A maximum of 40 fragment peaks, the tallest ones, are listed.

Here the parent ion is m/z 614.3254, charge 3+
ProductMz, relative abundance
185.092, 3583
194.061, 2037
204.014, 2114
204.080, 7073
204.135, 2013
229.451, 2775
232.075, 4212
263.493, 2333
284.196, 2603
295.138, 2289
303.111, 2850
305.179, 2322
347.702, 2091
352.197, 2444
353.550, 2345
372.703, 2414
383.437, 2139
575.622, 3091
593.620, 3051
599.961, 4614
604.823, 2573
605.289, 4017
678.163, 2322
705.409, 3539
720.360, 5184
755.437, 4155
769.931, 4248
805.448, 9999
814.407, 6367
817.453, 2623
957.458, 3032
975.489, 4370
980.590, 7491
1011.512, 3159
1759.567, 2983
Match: C[+57.0215]AAETEAKPKPLELQR
ID confidence: probable
PTMs: carbamidomethylation on C1
Calculated mass: 1839.9513 Da
Share of listed intensity explained: 35%
Cleavages seen: 5 of 15
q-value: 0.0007
Protein match: Fatty acid synthase subunit beta (CTHT_0037750, G0S867)
Protein positions: 1979-1994
Organism: Chaetomium thermophilum
Fragment matches:
a2	204.080
b2	232.075
b3	303.111
y12^2+	705.409
y6	755.437
y13^2+	769.931
y14^2+	805.448
y8	980.590

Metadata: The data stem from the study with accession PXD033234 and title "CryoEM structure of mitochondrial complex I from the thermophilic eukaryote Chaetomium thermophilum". Organism of origin: Thermochaetoides thermophila. Purified complex I reduced with TCEP, alkylated with IAA, digested on S-Trap, C18 desalted; nanoLC on 50 cm C18 column, 45 min gradient, Orbitrap Fusion Lumos data-dependent HCD. Recorded for this sample: material: purified mitochondrial complex I. Proteins were subjected to digestion with trypsin. Mass spectrometer Orbitrap Fusion Lumos, fragmentation HCD.